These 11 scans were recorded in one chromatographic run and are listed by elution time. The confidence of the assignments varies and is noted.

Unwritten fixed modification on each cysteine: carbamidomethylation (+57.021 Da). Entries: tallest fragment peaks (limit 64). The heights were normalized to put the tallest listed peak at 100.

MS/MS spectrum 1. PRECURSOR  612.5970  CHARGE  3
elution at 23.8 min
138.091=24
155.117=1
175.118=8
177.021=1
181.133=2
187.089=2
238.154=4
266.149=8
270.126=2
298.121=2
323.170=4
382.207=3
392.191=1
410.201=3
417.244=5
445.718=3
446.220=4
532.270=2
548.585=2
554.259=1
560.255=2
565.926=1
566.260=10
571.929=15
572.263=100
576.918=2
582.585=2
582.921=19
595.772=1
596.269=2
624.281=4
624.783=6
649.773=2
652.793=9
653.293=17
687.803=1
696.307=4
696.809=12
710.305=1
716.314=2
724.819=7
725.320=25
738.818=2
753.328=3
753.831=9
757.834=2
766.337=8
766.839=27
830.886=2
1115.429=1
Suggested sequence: no peptide assigned

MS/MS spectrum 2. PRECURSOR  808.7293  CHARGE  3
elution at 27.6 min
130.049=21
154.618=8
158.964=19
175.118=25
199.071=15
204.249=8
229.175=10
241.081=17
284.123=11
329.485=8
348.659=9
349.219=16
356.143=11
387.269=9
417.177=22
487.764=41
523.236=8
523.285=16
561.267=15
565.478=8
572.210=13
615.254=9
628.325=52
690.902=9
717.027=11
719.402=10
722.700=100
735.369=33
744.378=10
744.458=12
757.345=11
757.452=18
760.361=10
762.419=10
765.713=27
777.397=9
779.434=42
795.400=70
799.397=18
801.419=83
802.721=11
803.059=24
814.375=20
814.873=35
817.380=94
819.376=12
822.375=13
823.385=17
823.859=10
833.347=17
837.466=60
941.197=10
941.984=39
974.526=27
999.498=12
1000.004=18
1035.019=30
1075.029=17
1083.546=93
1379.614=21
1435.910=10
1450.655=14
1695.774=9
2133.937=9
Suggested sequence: (+42.01)-SEPADGGQRPAAAEAHGQHQLVR, very likely
Peak labels:
* 130.049 = b1
* 175.118 = y1
* 241.081 = b2-H2O
* 284.123 = internal PAD
* 356.143 = b3
* 387.269 = y3
* 487.764 = y8^2
* 523.285 = y9^2
* 722.700 = y21^3
* 765.713 = y22^3
* 802.721 = precursor-H2O^3
* 803.059 = precursor-NH3^3
* 837.466 = y7
* 941.984 = y18^2
* 974.526 = y8
* 999.498 = y19^2
* 1000.004 = y19^2 iso1
* 1035.019 = y20^2
* 1075.029 = y21-NH3^2
* 1083.546 = y21^2
* 1379.614 = b14
* 1450.655 = b15
* 2133.937 = b21-NH3

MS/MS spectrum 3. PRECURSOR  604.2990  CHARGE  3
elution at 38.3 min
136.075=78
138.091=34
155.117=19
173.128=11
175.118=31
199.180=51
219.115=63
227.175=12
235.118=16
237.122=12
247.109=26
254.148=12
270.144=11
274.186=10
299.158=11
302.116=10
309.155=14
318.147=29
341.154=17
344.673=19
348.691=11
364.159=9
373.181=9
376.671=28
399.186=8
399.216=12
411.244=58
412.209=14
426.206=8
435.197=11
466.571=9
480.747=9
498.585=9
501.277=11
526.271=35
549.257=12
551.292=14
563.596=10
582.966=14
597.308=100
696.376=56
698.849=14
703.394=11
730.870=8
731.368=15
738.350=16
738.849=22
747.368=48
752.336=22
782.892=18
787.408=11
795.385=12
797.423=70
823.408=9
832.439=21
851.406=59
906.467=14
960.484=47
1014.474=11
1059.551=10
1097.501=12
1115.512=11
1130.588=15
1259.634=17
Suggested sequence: M(+15.99)VAPHEAVYTVADHVR, near certain
Peak labels:
* 136.075 = immonium Y
* 175.118 = y1
* 219.115 = a2
* 235.118 = internal PH
* 247.109 = b2
* 254.148 = b3-CH4SO
* 274.186 = y2
* 299.158 = y5^2
* 318.147 = b3
* 341.154 = b6^2
* 348.691 = y6^2
* 364.159 = internal PHE
* 376.671 = b7^2
* 399.216 = y7^2
* 411.244 = y3
* 426.206 = b8^2
* 435.197 = internal APHE
* 480.747 = y8^2
* 498.585 = y13^3
* 526.271 = y4
* 549.257 = b10-H2O^2
* 582.966 = precursor-CH4SO^3
* 597.308 = y5
* 696.376 = y6
* 698.849 = y12^2
* 747.368 = y13^2
* 752.336 = b7
* 782.892 = y14^2
* 787.408 = b8-CH4SO
* 797.423 = y7
* 823.408 = a8
* 851.406 = b8
* 960.484 = y8
* 1014.474 = b9
* 1059.551 = y9
* 1097.501 = b10-H2O
* 1115.512 = b10
* 1130.588 = y10
* 1259.634 = y11

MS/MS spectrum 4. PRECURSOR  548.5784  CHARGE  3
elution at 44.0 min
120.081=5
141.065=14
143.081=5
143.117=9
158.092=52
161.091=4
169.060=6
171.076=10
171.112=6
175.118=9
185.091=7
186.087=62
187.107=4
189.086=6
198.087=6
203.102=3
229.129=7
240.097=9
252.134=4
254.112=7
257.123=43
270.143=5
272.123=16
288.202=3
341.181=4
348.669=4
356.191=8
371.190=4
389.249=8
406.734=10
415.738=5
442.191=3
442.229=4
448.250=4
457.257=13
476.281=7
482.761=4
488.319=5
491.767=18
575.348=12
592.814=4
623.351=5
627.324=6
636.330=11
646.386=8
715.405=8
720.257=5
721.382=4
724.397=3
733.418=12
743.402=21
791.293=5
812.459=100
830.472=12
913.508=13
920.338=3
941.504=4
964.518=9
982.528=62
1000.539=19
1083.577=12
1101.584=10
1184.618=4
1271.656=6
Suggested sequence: no confident match

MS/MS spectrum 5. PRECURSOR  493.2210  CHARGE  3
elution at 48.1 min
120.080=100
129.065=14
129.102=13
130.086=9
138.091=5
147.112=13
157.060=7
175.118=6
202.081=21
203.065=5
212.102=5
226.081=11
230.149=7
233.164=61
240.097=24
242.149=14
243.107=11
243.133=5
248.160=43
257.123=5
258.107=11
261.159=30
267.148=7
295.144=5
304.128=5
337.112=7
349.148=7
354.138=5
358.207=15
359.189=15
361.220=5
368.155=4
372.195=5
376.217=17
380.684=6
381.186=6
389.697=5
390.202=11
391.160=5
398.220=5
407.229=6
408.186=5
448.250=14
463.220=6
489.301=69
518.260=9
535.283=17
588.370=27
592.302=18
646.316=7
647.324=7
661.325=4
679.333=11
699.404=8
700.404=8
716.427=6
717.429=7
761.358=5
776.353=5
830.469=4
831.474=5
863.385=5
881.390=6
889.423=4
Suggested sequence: SNFFTSDSGSSSVR, near certain
Peak labels:
* 120.080 = immonium F
* 175.118 = y1
* 202.081 = b2
* 349.148 = b3
* 361.220 = y3
* 448.250 = y4
* 518.260 = y5-NH3
* 535.283 = y5
* 592.302 = y6
* 661.325 = y7-H2O
* 679.333 = y7
* 776.353 = y8-H2O
* 863.385 = y9-H2O
* 881.390 = y9
Probable second peptide in the scan: FLEQQNQVLQTK [z=3] - y1 147.112, y2 248.160, b2 261.159, y3 376.217, b3 390.202, y4 489.301, y5 588.370, b5 646.316, y6 716.427, y7 830.469

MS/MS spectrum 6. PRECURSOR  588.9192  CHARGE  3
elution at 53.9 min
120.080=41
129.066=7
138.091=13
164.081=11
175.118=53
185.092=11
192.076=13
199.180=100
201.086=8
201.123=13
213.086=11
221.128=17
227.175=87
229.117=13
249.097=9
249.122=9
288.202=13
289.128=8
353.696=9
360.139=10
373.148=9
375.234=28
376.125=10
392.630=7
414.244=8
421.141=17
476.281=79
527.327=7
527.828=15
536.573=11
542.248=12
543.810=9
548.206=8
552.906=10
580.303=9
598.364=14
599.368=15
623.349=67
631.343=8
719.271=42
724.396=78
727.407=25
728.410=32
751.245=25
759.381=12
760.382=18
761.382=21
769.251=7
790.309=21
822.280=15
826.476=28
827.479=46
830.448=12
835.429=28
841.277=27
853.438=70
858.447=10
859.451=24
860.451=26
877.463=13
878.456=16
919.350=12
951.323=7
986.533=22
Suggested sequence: not identified

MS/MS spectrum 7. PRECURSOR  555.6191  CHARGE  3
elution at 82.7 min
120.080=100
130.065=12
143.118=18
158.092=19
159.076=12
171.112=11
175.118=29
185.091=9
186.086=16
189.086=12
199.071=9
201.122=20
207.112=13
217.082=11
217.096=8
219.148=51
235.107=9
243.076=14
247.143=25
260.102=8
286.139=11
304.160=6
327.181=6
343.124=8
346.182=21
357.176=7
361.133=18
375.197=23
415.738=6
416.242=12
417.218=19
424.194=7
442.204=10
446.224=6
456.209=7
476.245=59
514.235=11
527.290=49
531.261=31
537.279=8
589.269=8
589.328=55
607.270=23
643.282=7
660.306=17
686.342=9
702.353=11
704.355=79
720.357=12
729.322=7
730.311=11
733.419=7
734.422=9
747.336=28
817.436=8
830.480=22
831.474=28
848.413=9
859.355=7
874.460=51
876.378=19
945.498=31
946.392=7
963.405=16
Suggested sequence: FVSASDIAGLDLTAER, near certain
Peak labels:
* 120.080 = immonium F
* 143.118 = internal GL-CO
* 158.092 = y1-NH3
* 159.076 = internal SA
* 171.112 = internal GL
* 175.118 = y1
* 219.148 = a2
* 247.143 = b2
* 286.139 = internal GLD
* 304.160 = y2
* 357.176 = internal DIAG
* 361.133 = internal SASD
* 375.197 = y3
* 476.245 = y4
* 589.328 = y5
* 607.270 = b6
* 686.342 = y6-H2O
* 704.355 = y6
* 720.357 = b7
* 817.436 = y7
* 848.413 = b9
* 874.460 = y8
* 945.498 = y9

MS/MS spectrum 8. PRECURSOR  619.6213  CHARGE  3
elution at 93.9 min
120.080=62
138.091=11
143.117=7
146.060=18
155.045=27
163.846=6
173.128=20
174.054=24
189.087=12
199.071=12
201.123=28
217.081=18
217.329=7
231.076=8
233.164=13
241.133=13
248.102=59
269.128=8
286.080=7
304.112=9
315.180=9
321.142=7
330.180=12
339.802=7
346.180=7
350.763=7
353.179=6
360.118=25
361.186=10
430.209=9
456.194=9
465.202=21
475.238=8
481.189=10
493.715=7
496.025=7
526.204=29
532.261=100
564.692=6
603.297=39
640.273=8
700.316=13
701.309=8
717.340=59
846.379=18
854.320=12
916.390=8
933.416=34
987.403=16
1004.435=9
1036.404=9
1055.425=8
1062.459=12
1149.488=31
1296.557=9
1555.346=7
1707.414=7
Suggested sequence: not identified

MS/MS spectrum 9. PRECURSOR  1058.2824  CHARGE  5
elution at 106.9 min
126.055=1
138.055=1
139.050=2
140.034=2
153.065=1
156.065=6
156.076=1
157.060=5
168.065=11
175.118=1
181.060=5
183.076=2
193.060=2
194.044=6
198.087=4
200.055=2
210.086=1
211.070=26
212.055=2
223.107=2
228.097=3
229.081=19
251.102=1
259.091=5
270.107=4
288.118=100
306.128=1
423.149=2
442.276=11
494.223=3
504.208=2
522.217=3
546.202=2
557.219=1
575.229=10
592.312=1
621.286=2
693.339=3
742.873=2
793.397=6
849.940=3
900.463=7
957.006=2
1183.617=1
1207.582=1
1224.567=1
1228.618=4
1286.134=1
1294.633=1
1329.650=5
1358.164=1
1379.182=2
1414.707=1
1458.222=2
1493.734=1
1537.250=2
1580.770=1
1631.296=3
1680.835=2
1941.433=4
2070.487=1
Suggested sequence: none found

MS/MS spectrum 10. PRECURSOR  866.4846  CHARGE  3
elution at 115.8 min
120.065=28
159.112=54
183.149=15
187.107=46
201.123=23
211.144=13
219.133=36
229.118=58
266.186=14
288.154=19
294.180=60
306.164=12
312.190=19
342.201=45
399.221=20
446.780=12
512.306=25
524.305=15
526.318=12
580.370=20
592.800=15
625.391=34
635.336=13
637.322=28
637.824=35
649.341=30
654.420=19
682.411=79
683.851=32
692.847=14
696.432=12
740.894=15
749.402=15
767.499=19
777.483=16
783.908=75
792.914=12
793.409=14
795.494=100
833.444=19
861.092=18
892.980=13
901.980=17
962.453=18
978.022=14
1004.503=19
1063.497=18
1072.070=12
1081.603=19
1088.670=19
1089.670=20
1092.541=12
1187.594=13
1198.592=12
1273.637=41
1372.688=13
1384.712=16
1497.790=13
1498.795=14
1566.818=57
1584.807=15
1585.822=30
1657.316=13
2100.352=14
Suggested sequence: no reliable match

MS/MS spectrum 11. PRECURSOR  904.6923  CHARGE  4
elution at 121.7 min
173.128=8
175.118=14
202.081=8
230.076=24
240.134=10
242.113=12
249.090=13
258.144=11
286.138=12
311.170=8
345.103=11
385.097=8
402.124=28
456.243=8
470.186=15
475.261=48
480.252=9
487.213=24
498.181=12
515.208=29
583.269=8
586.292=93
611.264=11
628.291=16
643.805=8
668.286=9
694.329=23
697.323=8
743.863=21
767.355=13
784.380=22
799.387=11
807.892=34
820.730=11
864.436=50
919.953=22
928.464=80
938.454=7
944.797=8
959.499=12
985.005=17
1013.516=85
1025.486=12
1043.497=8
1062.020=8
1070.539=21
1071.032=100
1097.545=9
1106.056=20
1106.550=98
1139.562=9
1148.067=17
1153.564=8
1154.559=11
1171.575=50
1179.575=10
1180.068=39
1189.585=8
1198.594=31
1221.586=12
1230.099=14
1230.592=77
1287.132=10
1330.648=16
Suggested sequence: unknown
A peptide near this m/z would explain some peaks: NDDGLLGVTASITM(+15.99)ANGIQLQVTDPDRNVDTAQR [z=4] - y1 175.118, b2 230.076, b3 345.103, b4 402.124, y4 475.261, b5 515.208, b6 628.291, b8 784.380, y8 959.499, b11 1043.497, y10 1171.575

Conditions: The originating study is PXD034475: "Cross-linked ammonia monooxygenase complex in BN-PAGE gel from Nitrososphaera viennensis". The analysed material came from Nitrososphaera viennensis EN76. Sample conditions: strain: EN76; material: membrane protein complex (ammonia monooxygenase band); treatment: DSSO cross-linking; medium: freshwater medium with ammonium chloride and pyruvate, continuous culture; extract: DDM membrane extract, BN-PAGE band 7. The peptides come from proteins digested with trypsin. Mass spectrometer: Q Exactive HF. Fragmentation method: HCD.